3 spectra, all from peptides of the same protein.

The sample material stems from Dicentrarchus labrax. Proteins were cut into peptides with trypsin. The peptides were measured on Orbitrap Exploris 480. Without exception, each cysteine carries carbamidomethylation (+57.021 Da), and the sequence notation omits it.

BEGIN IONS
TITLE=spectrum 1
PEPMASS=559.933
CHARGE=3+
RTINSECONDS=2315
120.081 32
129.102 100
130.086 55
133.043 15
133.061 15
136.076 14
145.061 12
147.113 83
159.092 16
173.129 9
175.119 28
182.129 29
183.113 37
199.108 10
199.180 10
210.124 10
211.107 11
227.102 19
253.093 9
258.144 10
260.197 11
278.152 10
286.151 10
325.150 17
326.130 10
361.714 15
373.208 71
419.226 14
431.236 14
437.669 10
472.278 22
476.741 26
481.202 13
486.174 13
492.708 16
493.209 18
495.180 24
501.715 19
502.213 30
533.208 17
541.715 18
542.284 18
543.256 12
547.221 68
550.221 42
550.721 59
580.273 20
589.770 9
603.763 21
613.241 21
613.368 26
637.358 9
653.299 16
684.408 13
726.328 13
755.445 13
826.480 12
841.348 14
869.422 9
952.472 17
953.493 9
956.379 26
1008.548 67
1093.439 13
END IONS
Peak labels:
- 147.113: y1
- 373.208: y3
- 472.278: y4
- 361.714: y6^2
- 419.226: y7^2
- 211.107: b2
- 326.130: b3
- 841.348: b7
- 956.379: b8
- 1093.439: b9
- 547.221: b9^2
- 603.763: b10^2
- 653.299: b11^2
- 129.102: y1-H2O
- 130.086: y1-NH3
- 258.144: y2-H2O
- 183.113: a2
- 133.043: imm C(cam)
Shortlist: {"(pyro)-QVDCQLNDHIVPEK": "99%"}

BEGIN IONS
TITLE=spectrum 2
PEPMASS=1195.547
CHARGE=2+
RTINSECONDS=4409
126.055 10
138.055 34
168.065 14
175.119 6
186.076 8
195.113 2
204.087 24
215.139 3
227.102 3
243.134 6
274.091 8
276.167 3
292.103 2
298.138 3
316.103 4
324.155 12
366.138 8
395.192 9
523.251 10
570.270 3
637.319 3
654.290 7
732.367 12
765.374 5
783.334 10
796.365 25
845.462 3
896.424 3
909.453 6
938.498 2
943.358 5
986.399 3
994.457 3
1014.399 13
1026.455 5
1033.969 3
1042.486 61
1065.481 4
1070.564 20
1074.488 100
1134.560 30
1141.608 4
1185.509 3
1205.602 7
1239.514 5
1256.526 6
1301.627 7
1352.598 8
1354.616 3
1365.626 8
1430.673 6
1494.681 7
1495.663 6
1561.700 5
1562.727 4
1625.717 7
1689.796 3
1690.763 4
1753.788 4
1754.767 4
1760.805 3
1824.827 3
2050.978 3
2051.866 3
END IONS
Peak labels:
- 175.119: y1
- 276.167: y2
- 570.270: y4
- 796.365: y6
- 909.453: y7
- 1134.560: y10
- 1205.602: y11
- 1365.626: y12
- 1494.681: y13
- 1625.717: y14
- 1753.788: y15
- 1824.827: y16
- 1074.488: y19^2
- 243.134: b2
- 637.319: b6
- 765.374: b7
- 896.424: b8
- 1185.509: b10
- 1256.526: b11
- 732.367: y6-CH4SO
- 1070.564: y10-CH4SO
- 1141.608: y11-CH4SO
- 1301.627: y12-CH4SO
- 1430.673: y13-CH4SO
- 1760.805: y16-CH4SO
- 1042.486: y19-CH4SO^2
- 1065.481: y19-H2O^2
- 1239.514: b11-NH3
- 215.139: a2
- 195.113: int(PP)
- 227.102: int(EP)
- 298.138: int(PEA)
- 324.155: int(EPP)
- 395.192: int(PPEA)
- 523.251: int(PPEAQ)
- 654.290: int(PPEAQM)
Shortlist: {"LEPPEAQMECAPGALPEM(ox)FTR": "99%"}

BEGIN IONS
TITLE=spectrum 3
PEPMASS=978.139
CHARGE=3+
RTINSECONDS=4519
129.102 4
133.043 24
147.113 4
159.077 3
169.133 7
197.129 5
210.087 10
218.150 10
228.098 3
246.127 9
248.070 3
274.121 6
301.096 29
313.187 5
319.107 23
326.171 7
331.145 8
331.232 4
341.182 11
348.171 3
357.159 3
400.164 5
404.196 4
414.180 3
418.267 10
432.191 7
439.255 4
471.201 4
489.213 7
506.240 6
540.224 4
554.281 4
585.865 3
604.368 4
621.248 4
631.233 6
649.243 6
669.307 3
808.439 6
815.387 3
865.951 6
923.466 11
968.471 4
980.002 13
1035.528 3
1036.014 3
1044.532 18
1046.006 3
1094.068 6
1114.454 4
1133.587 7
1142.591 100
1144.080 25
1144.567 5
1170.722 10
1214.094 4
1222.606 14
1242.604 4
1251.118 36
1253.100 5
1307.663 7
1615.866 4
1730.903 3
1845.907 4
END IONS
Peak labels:
- 147.113: y1
- 218.150: y2
- 331.232: y3
- 418.267: y4
- 604.368: y6
- 1170.722: y11
- 585.865: y11^2
- 1615.866: y15
- 808.439: y15^2
- 1730.903: y16
- 865.951: y16^2
- 1845.907: y17
- 923.466: y17^2
- 980.002: y18^2
- 1044.532: y19^2
- 1094.068: y20^2
- 1142.591: y21^2
- 1222.606: y22^2
- 1251.118: y23^2
- 1307.663: y24^2
- 159.077: b2
- 319.107: b3
- 432.191: b4
- 489.213: b5
- 649.243: b6
- 129.102: y1-H2O
- 1035.528: y19-H2O^2
- 1036.014: y19-NH3^2
- 1133.587: y21-H2O^2
- 1214.094: y22-NH3^2
- 1242.604: y23-NH3^2
- 301.096: b3-H2O
- 414.180: b4-H2O
- 471.201: b5-H2O
- 631.233: b6-H2O
- 404.196: a4
- 621.248: a6
- 169.133: int(PV-CO)
- 197.129: int(PV)
- 246.127: int(CL-CO)
- 248.070: int(SC)
- 274.121: int(CL)
- 326.171: int(PVE)
- 331.145: int(CLG)
- 357.159: int(CPV)
- 439.255: int(PVEI)
- 554.281: int(PVEID)
- 669.307: int(PVEIDD)
- 133.043: imm C(cam)
Shortlist: {"ASCLGCPVEIDDNSEDLRSPLSVSIAK": "99%"}

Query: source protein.
Cystatin kininogen-type domain-containing protein (kng1, A0A8P4KQN8).

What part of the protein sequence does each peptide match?
QVDCQLNDHIVPEK (209-222), ASCLGCPVEIDDNSEDLRSPLSVSIAK (223-249), LEPPEAQMECAPGALPEMFTR (324-344).

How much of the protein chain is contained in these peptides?
The coverage comes to 62 of 449 residues, or 14%.